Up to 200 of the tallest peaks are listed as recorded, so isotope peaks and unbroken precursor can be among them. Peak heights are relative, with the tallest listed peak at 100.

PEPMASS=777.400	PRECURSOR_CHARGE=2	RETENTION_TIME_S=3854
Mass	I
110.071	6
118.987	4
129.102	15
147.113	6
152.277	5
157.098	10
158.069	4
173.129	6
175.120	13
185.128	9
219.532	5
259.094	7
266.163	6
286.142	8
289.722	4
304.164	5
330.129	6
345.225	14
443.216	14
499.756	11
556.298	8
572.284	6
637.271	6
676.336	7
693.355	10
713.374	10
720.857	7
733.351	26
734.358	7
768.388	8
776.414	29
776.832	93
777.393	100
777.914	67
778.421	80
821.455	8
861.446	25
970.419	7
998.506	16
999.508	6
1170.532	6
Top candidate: LAEELHKGESDVAR
Certainty: 99%
Modified residues: none; Molecular formula: C65H108N20O24; Theoretical neutral mass: 1552.7845 Da; Explained intensity: 30%; Cleavages seen: 8 of 13; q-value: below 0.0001; Protein's organism: Mus musculus
Ion assignments: immonium H (110.071), y1 (175.120), b2 (185.128), internal-EE (259.094), internal-HK (266.163), internal-DVA (286.142), internal-AEE (330.129), y3 (345.225), b4 (443.216), y9(2+) (499.756), b5 (556.298), b6 (693.355), y13(2+) (720.857), y7 (733.351), y7 iso1 (734.358), b7 (821.455), y8 (861.446), y9 (998.506), y9 iso1 (999.508)

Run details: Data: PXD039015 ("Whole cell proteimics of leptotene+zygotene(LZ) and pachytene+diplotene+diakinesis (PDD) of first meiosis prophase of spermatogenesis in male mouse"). The sample comes from Mus musculus. The protease used was trypsin. Instrument: Q Exactive Plus (fragmentation by HCD).